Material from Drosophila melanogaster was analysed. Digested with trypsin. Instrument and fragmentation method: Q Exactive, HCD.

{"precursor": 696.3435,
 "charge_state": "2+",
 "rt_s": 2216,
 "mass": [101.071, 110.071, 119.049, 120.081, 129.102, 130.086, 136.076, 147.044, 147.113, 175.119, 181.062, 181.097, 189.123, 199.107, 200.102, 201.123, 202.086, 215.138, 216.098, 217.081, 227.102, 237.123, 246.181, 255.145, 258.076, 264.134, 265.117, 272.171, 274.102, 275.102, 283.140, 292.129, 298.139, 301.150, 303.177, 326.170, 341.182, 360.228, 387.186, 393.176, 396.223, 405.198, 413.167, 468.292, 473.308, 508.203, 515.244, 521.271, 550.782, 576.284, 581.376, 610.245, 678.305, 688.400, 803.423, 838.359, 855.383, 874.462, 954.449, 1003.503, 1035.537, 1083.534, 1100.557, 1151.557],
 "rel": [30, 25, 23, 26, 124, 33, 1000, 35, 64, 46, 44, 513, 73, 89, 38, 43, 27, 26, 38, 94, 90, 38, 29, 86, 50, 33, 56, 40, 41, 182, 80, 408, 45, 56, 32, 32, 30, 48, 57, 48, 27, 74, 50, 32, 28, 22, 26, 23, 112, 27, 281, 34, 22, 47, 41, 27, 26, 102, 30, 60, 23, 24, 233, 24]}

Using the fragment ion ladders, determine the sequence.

For precursor m/z 696.3435 and charge 2+: neutral mass 1390.672 Da.

y series | from C-terminus | start H2O + H+ (19.018):
y1 147.113: +128.095 = K
y2 246.181: +99.068 = V
y3 360.228: +114.047 = N
y4 473.308: +113.080 = L/I
y6 688.400: +215.092 = a mass that would fit N + T, or Q + S
y7 803.423: +115.023 = D
y8 874.462: +71.039 = A
y9 1003.503: +129.041 = E
y10 1100.557: +97.054 = P
What remains between the final y ion and the whole peptide (MH+)? 291.12 = a mass that would fit Q + Y

What the steps support is (291.12 Da)PEAD(215.092 Da)LNVK; they leave the rest open. L stands for leucine or isoleucine, which have the same mass.

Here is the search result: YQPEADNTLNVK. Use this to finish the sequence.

291.12 = YQ (calculated 291.122)
215.092 = NT (calculated 215.091)
Calculated mass 1390.673 Da; observed 1390.672 Da.

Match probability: 99%
Peak labels:
mz,ion
101.071,imm(Q)
129.102,y1-H2O
130.086,y1-NH3
136.076,imm(Y)
147.113,y1
199.107,int. PE-CO
215.138,int. TL
216.098,int. NT
227.102,int. PE
246.181,y2
264.134,a2
275.102,b2-NH3
292.129,b2
298.139,int. PEA
360.228,y3
413.167,int. PEAD
473.308,y4
550.782,y10^2
688.400,y6
803.423,y7
874.462,y8
1003.503,y9
1083.534,y10-NH3
1100.557,y10